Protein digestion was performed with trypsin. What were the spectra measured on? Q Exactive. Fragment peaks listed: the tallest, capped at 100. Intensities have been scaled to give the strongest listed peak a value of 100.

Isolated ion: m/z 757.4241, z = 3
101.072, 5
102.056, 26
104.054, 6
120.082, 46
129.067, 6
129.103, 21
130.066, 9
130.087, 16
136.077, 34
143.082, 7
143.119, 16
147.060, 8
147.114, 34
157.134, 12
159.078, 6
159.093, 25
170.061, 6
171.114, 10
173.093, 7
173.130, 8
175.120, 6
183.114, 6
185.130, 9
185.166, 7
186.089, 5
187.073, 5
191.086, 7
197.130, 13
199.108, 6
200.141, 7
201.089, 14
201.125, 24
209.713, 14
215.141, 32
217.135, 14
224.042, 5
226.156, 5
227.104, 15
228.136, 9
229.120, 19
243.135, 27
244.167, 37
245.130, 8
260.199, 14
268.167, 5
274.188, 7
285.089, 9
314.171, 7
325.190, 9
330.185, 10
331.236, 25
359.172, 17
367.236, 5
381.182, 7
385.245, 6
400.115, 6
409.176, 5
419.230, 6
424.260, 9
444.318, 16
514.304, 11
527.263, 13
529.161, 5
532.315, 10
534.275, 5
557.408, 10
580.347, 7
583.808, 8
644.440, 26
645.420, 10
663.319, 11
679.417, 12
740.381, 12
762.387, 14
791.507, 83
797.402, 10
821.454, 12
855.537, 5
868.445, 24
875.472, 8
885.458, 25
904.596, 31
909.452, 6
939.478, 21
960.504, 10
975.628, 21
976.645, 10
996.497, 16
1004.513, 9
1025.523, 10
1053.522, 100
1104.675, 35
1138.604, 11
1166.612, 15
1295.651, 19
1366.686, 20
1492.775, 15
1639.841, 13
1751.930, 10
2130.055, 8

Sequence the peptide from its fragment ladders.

Precursor (3+) at m/z 757.4241: neutral mass 2269.250 Da.

The y series is read from the C-terminus and starts from water plus a proton (19.018):
y1 147.114: +128.096 = K
y2 260.199: +113.085 = L/I
y3 331.236: +71.037 = A
y4 444.318: +113.082 = L/I
y5 557.408: +113.090 = L/I
y6 644.440: +87.032 = S
y7 791.507: +147.067 = F
y8 904.596: +113.089 = L/I
y9 975.628: +71.032 = A
y10 1104.675: +129.047 = E
MH+ - last y ion: 1165.58 = an unassigned stretch

In the b series, reading runs from the N-terminus and begins at a proton (1.007):
b? 740.381: +739.374 = an unassigned stretch
b? 797.402: +57.021 = G
b? 868.445: +71.043 = A
b? 939.478: +71.033 = A
b? 996.497: +57.019 = G
b? 1053.522: +57.025 = G
b? 1166.612: +113.090 = L/I
b? 1295.651: +129.039 = E
b? 1366.686: +71.035 = A

So far the sequence reads [739.374]GAAGGLEALFSLLALK, with masses in place of the unread parts. Leu and Ile weigh the same, so both are written L.

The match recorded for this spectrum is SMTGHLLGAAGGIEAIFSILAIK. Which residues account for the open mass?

Gap 739.374 -> SMTGHLL (739.369)
The whole peptide comes to 2269.250 Da, against 2269.250 measured.

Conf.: 0.99
Interpreted peaks: 1053.522 -> b(12), 791.507 -> y(7), 120.082 -> imm(F), 1104.675 -> y(10), 147.114 -> y(1), 215.141 -> int. IE-28, 904.596 -> y(8), 243.135 -> int. IE, 644.440 -> y(6), 102.056 -> imm(E), 331.236 -> y(3), 868.445 -> b(9), 201.125 -> int. SI, 129.103 -> y(1)-18, 939.478 -> b(10), 975.628 -> y(9), 1366.686 -> b(15), 1295.651 -> b(14), 996.497 -> b(11), 130.087 -> y(1)-17, 444.318 -> y(4), 143.119 -> int. LG-28, 1166.612 -> b(13), 260.199 -> y(2), 201.089 -> int. EA, 527.263 -> b(12)^2, 740.381 -> b(7), 157.134 -> int. AI-28, 1138.604 -> a(13), 557.408 -> y(5), 797.402 -> b(8), 171.114 -> int. LG, 1025.523 -> a(12), 228.136 -> int. GGI, 185.130 -> int. AI, 173.130 -> int. SI-28, 583.808 -> b(13)^2, 314.171 -> int. IEA, 173.093 -> int. EA-28, 191.086 -> a(2), 143.082 -> int. AA, 104.054 -> imm(M), 385.245 -> int. SILA, 129.067 -> int. GA, 183.114 -> int. SI-18, 419.230 -> int. AIFS, 159.078 -> int. TG, 186.089 -> int. AGG, 101.072 -> int. GA-28